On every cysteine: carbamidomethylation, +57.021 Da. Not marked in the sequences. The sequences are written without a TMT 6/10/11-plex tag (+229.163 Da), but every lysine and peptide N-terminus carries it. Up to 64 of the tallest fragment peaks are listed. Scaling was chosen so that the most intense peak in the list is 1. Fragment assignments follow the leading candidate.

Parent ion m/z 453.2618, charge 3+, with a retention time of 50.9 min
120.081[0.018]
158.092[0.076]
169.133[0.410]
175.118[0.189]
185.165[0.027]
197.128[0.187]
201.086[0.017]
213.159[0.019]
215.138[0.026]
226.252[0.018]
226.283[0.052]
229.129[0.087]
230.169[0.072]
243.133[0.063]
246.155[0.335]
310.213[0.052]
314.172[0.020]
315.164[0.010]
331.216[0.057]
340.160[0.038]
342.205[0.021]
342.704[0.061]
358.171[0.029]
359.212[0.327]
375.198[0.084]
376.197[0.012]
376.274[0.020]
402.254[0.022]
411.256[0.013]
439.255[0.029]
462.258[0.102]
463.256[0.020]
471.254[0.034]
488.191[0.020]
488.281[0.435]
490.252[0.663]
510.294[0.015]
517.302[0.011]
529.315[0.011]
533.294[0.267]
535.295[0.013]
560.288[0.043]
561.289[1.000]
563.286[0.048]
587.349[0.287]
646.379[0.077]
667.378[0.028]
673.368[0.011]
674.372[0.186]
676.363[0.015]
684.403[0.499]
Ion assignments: 175.12 -> y1 +R | 246.16 -> y2 +A | 375.20 -> y3 +E | 488.28 -> y4 +L | 587.35 -> y5 +V | 684.40 -> y6 +P | 342.70 -> y6++ | 359.21 -> b1 +E | 490.25 -> b2 +M | 561.29 -> b3 +A | 674.37 -> b4 +I | 158.09 -> y1-NH3 | 229.13 -> y2-NH3 | 358.17 -> y3-NH3 | 471.25 -> y4-NH3 | 667.38 -> y6-NH3 | 331.22 -> a1 | 462.26 -> a2 | 533.29 -> a3 | 646.38 -> a4 | 169.13 -> int. PV-CO | 185.17 -> int. VL-CO | 197.13 -> int. PV | 201.09 -> int. EA | 213.16 -> int. VL | 215.14 -> int. LE-CO | 243.13 -> int. LE | 310.21 -> int. IPV | 314.17 -> int. LEA | 439.26 -> int. PVLE | 510.29 -> int. PVLEA | 230.17 -> whole tag
Proposed peptides:
* EMAIPVLEAR 99%
Modified residues: only the fixed ones
Elemental formula: C57[13C]4H105N14[15N]O17S
Backbone bonds with an ion: 9 of 9
Observed mass: 1356.764 Da

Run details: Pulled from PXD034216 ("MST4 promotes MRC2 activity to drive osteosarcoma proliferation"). Organism of origin: Homo sapiens. Sample conditions: strain: SaOS-2; material: osteosarcoma cells; tmt mix: MST4 overexpression and empty vector control, three replicates each. The digest was prepared with trypsin. Instrument: Orbitrap Fusion (fragmentation by HCD).